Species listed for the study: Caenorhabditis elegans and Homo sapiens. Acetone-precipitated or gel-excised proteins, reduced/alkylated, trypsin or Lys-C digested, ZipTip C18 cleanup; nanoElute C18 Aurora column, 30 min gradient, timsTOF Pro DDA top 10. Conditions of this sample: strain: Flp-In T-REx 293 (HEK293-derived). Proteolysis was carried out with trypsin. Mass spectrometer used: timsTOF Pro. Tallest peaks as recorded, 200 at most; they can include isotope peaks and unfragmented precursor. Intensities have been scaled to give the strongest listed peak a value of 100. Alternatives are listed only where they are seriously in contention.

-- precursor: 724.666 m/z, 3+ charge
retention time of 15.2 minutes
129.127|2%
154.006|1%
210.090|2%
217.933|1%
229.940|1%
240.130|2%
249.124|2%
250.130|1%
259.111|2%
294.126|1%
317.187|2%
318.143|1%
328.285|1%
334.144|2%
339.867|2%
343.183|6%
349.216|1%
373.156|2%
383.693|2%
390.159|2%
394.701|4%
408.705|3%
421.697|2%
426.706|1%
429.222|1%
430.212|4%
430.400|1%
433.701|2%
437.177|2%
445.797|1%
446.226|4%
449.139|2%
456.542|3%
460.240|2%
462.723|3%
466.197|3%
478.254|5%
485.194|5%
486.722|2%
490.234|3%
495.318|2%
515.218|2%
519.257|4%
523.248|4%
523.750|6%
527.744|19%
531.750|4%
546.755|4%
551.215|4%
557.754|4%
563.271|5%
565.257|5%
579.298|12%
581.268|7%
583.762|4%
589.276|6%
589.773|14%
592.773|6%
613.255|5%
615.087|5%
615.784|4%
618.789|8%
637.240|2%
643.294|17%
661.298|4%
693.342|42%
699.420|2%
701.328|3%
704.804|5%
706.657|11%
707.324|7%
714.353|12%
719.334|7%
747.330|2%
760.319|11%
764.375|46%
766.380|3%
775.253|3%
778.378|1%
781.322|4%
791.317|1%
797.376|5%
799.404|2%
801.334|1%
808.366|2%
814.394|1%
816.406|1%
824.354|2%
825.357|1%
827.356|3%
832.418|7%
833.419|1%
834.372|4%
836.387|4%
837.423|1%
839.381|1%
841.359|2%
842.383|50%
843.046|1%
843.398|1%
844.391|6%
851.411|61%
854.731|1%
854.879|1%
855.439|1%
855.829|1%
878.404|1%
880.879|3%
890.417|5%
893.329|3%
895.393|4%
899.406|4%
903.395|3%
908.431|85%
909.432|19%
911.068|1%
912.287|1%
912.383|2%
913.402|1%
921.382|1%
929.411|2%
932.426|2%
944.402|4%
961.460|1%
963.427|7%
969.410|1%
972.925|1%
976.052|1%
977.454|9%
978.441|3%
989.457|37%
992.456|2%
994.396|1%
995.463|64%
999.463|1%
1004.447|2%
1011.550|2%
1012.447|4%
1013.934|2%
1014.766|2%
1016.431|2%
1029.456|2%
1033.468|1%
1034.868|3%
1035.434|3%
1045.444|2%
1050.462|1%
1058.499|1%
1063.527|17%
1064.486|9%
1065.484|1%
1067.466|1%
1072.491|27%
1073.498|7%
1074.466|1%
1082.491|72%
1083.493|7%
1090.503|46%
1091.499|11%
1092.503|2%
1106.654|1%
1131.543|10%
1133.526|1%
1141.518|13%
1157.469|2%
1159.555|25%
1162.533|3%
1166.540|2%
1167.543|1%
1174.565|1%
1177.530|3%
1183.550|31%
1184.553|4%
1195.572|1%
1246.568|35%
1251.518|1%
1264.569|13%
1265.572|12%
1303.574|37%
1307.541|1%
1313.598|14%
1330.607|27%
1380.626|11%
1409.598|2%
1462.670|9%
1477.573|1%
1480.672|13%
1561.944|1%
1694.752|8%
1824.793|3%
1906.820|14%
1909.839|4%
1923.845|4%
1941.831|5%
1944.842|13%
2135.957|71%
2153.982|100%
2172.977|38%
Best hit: TKSEN[Ammonia-loss]GLEFTSSGSANTETTK
Posterior probability: 0.70
Precursor neutral mass: 2170.976 Da
Identified fragments:
249.12  internal FT
250.13  internal FT 13C
317.19  b3
421.70  b8(2+)
446.23  b4
460.24  y4-H2O
478.25  y4
486.72  b9-NH3(2+)
579.30  y5
583.76  y12-NH3(2+)
589.28  b11(2+)
661.30  b13(2+)
693.34  y6
704.80  b14(2+)
764.38  y7
814.39  a8
834.37  y8-NH3
842.38  b8
851.41  y8
854.88  y17-H2O(2+)
890.42  y9-H2O
903.40  b18-H2O(2+)
908.43  y9
909.43  y9 13C
961.46  a9
963.43  y19-NH3(2+)
977.45  y10-H2O
978.44  y10-NH3
989.46  b9
995.46  y10
1004.45  b20-H2O(2+)
1064.49  y11-H2O
1065.48  y11-H2O 13C
1072.49  b10-H2O
1073.50  b10-H2O 13C
1082.49  y11
1083.49  y11 13C
1090.50  b10
1091.50  b10 13C
1092.50  b10 13C2
1177.53  b11
1183.55  y12
1184.55  y12 13C
1246.57  b12-H2O
1264.57  b12
1265.57  b12 13C
1303.57  b13-H2O
1313.60  y13-NH3
1330.61  y13
1694.75  b17
1906.82  b19-H2O